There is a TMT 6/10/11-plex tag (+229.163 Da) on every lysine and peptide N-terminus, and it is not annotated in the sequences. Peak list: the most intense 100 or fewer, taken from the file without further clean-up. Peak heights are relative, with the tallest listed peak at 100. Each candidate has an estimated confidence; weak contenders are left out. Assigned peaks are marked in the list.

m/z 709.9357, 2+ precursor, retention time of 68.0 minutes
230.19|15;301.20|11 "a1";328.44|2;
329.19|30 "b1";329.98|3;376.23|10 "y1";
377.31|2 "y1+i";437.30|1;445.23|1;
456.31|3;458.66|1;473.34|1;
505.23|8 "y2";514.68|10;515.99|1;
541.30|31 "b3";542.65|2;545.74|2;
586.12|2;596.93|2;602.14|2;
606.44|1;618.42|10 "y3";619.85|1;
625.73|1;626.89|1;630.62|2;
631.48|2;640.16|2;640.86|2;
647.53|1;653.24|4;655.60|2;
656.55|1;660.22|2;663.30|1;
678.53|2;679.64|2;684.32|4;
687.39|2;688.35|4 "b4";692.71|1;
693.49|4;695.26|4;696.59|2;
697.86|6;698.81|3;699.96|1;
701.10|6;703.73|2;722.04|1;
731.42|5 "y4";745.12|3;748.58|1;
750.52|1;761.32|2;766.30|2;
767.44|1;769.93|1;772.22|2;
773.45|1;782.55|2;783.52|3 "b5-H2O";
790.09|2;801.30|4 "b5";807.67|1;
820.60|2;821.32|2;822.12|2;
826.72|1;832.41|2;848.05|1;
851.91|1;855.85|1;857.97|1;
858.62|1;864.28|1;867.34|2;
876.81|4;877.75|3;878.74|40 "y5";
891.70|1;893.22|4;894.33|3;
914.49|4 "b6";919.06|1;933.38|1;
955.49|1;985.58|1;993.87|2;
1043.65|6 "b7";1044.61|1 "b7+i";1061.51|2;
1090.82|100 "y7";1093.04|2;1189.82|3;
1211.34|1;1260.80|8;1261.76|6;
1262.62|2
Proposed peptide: VPDFILEK, probability 0.99
Theoretical neutral mass: 1417.8586 Da
Precursor error: -1.3 ppm
Backbone bonds with an ion: 6 of 7
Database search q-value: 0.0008
From protein: Rho GTPase-activating protein 11A (ARHGAP11A, Q6P4F7)
Taxon: Homo sapiens
Measured neutral mass: 1417.857 Da
Residues the ladder does not order: P2-D3

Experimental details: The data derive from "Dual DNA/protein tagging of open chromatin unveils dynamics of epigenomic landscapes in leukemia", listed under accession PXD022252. Derived from Homo sapiens. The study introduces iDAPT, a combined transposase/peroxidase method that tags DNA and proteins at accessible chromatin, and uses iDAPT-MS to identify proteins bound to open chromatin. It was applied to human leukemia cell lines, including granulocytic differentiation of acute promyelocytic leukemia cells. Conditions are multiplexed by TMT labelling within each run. The sample: material: nuclear lysate; extract: streptavidin enrichment of biotin-tagged chromatin proteins. The digestion used trypsin. The fragmentation method was CID, and the measurements were made on LTQ Orbitrap. MS2 resolution: low (0.5 m/z tolerance).